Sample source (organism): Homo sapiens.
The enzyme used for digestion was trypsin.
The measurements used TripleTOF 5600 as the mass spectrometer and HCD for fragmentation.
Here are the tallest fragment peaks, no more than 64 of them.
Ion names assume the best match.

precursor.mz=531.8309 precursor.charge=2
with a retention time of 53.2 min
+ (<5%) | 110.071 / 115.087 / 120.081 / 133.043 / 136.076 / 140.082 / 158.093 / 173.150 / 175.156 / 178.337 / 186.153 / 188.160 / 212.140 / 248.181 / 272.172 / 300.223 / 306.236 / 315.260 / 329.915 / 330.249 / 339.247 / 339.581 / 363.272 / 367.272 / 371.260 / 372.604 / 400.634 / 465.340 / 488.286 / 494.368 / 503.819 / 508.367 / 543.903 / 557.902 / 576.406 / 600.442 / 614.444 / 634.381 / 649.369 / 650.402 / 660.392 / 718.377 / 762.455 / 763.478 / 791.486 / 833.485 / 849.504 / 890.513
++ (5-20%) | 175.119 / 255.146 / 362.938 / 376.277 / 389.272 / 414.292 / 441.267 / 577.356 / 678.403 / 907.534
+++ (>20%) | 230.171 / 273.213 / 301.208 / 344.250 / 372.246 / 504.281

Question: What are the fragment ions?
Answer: 175.119 y1, 272.172 y2, 649.369 y5, 762.455 y6, 301.208 b1, 414.292 b2, 577.356 b3, 678.403 b4, 791.486 b5, 158.093 y1-NH3, 255.146 y2-NH3, 660.392 b4-H2O, 273.213 a1, 136.076 imm(Y), 230.171 whole tag

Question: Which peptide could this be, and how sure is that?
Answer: (+229.16)-ALYTLPR
Chance of being right: 0.99

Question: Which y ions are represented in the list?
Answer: y1, y2, y5 and y6.

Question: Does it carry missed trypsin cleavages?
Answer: Zero missed sites.